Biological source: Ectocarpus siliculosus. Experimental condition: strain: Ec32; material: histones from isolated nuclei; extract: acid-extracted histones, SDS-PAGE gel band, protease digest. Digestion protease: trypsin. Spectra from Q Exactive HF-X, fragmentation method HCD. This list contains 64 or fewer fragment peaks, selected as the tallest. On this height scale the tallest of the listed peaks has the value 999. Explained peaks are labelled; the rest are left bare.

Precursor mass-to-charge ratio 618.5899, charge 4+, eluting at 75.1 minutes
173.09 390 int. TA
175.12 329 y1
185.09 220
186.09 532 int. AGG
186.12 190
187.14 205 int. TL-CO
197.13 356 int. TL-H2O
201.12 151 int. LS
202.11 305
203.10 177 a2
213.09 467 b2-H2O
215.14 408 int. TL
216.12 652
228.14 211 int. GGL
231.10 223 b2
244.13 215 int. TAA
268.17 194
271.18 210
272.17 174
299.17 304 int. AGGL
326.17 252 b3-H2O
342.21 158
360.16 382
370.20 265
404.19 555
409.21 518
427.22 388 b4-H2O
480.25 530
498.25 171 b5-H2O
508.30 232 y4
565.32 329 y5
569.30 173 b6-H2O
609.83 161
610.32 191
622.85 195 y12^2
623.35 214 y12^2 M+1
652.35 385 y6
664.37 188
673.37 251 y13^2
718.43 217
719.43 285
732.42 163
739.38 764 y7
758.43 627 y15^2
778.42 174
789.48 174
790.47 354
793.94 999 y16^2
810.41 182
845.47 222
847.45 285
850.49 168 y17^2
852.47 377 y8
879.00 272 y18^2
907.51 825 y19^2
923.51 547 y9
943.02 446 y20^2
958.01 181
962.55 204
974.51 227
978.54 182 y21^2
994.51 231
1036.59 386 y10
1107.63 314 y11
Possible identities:
1) ETLTAAAGGLAGLTHALALSSGPHVR - near certain, 99%
Modifications: none
Calculated monoisotopic mass: 2470.3292 Da
Error: +0.5 ppm
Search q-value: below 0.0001
Taxon: Ectocarpus siliculosus
Order not shown by the fragments: E1-T2, L3-A5, G12-L13, P23-V25